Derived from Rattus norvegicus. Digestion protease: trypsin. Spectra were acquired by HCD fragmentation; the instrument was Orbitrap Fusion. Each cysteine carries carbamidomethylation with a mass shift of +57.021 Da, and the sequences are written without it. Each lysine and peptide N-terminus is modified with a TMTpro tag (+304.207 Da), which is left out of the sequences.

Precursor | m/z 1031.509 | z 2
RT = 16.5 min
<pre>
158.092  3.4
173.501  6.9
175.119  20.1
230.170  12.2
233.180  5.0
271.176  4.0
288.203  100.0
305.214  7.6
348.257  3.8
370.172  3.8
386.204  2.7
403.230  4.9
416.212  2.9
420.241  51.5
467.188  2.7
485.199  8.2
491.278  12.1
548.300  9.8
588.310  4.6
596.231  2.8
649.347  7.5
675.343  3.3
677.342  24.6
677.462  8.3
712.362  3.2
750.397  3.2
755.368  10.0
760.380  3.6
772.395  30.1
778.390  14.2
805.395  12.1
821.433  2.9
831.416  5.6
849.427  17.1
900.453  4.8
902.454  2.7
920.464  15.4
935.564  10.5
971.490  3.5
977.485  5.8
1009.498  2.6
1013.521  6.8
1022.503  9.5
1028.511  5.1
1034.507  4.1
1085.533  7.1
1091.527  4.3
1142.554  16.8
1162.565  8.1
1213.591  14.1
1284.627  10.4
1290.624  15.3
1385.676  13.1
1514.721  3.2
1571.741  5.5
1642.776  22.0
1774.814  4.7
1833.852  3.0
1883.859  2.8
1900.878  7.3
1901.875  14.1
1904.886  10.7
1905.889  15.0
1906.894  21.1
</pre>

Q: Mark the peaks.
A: y1 at 175.119 | y2 at 288.203 | y3 at 403.230 | y5 at 588.310 | y6 at 675.343 | y7 at 772.395 | y8 at 900.453 | y9 at 971.490 | y10 at 1028.511 | y11 at 1085.533 | y12 at 1142.554 | y13 at 1213.591 | y14 at 1284.627 | y15 at 1385.676 | y16 at 1514.721 | y17 at 1571.741 | y18 at 1642.776 | b1 at 420.241 | b2 at 491.278 | b3 at 548.300 | b4 at 677.342 | b5 at 778.390 | b6 at 849.427 | b7 at 920.464 | b8 at 977.485 | b9 at 1034.507 | b10 at 1091.527 | b11 at 1162.565 | b12 at 1290.624 | b17 at 1774.814 | y1-NH3 at 158.092 | y2-NH3 at 271.176 | y3-NH3 at 386.204 | y7-NH3 at 755.368 | b5-H2O at 760.380 | b6-H2O at 831.416 | b7-H2O at 902.454 | a4 at 649.347 | a5 at 750.397 | a6 at 821.433 | precursor-H2O++ at 1022.503 | internal QPSG at 370.172 | internal PSGQD at 485.199 | cleaved tag at 305.214

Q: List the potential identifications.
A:
1. DAGETAAGGGAQPSGQDLR (0.99)

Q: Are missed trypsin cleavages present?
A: No missed sites.

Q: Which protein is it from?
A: Tubby protein homolog (Tub, O88808), residues 164 to 182.